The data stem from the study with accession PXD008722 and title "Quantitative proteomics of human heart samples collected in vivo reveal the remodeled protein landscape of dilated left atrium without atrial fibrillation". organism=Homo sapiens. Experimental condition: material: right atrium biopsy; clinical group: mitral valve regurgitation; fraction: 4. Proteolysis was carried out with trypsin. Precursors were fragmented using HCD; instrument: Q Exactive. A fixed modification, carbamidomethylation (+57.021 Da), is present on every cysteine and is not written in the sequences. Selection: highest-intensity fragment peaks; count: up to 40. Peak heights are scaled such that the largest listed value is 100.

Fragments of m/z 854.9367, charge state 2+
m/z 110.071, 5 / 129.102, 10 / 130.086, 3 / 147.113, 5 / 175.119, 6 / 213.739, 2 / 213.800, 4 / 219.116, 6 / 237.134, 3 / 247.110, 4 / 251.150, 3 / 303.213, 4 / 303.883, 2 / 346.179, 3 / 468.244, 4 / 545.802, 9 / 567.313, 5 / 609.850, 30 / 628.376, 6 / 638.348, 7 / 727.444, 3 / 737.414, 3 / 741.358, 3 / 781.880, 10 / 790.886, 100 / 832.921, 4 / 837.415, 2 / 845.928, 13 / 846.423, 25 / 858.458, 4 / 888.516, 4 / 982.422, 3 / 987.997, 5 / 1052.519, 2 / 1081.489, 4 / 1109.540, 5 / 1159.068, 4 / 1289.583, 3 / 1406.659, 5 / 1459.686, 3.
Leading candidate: (pyro)-QYTDSTFRVPVERK [90%]
Precursor mass error: +0.5 ppm
Matched intensity: 38%
Cleavages seen: 5 of 13
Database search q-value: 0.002
Source protein: Ceruloplasmin (CP, P00450)
Observed mass: 1707.859 Da
Order not shown by the fragments: Q1-D4, S5-R8, P10-E12
What each peak is:
m/z 129.102: y1-H2O
m/z 130.086: y1-NH3
m/z 147.113: y1
m/z 247.110: a2
m/z 303.213: y2
m/z 609.850: y10 2+
m/z 628.376: y5
m/z 727.444: y6
m/z 781.880: b13 2+
m/z 845.928: parent-H2O 2+
m/z 846.423: parent-NH3 2+
m/z 982.422: b8
m/z 1081.489: b9
m/z 1406.659: b12